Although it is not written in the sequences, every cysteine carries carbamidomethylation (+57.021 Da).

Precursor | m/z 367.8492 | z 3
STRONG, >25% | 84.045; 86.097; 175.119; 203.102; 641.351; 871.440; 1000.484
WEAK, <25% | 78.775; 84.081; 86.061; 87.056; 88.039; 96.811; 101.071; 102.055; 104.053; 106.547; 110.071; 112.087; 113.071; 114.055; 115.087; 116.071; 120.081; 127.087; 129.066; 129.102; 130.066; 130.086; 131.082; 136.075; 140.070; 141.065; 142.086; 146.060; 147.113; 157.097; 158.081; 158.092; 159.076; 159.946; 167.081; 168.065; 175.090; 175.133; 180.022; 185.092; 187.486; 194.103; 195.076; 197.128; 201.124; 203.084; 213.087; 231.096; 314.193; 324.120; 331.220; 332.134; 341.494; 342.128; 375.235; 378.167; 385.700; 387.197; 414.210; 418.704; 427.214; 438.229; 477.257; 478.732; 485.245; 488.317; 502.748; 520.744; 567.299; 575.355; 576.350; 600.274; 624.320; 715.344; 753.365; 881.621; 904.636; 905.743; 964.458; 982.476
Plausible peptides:
- TETEFYRR | 0.99
Monoisotopic mass: 1100.5251 Da
Intensity explained: 60%
Bonds covered: 6 of 7
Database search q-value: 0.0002
From protein: Beta-mannosidase (MANBA, O00462)
Protein positions: 632-639
Order taken from the database: F5-Y6
Assignments:
- y6, 871.440
- a2, 203.102
- y1, 175.119
- y7, 1000.484
- Imm-E-H2O, 84.045
- y4, 641.351
- y7-H2O, 982.476
- Imm-E, 102.055
- b2, 231.096
- Imm-F, 120.081
- Imm-R-NH3, 112.087
- Imm-Y, 136.075
- y3-NH3, 477.257
- y4-NH3, 624.320
- b2-H2O, 213.087
- y5 2+, 385.700
- y2-NH3, 314.193
- y1-NH3, 158.092
- y2, 331.220
- y5-NH3, 753.365
- internal TEF, 378.167

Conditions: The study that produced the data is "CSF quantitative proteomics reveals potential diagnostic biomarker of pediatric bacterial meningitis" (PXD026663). Source organism: Homo sapiens. Sample conditions: material: cerebrospinal fluid. Cleaved with trypsin. Instrument for these spectra: Q Exactive. The peak lists were processed by MaxQuant, which moves fragments of known charge to their 1+ m/z.